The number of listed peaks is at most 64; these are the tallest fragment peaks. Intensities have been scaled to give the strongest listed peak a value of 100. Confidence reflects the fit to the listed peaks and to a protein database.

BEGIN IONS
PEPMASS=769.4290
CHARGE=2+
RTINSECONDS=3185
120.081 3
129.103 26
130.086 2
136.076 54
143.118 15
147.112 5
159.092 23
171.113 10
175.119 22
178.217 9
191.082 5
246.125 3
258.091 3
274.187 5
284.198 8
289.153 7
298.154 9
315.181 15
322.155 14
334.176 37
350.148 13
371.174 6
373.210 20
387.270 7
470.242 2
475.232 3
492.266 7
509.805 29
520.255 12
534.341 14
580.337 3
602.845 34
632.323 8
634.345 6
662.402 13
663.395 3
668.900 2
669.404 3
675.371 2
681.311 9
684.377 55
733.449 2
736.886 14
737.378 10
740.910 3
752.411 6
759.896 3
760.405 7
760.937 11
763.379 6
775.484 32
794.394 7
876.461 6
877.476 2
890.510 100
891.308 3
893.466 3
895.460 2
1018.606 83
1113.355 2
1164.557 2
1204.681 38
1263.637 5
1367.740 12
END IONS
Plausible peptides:
* GIYWKDLQFLVR [confident]
Bonds covered: 11 of 11; Peptide ends: one end was not made by the enzyme
Annotation:
120.081  imm F
136.076  imm Y
143.118  a2
159.092  imm W
171.113  b2
175.119  y1
274.187  y2
315.181  int. WK
322.155  int. YW-CO
334.176  b3
350.148  int. YW
387.270  y3
492.266  a4
509.805  y8^2
520.255  b4
534.341  y4
602.845  y9^2
662.402  y5
663.395  y5 M+1
675.371  y10-H2O^2
684.377  y10^2
740.910  y11^2
763.379  b6
775.484  y6
876.461  b7
877.476  b7 M+1
890.510  y7
1018.606  y8
1204.681  y9
1367.740  y10

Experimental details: The instrument in this experiment was Orbitrap Fusion ETD; ions were fragmented by HCD. These are synthetic peptides, not a digest.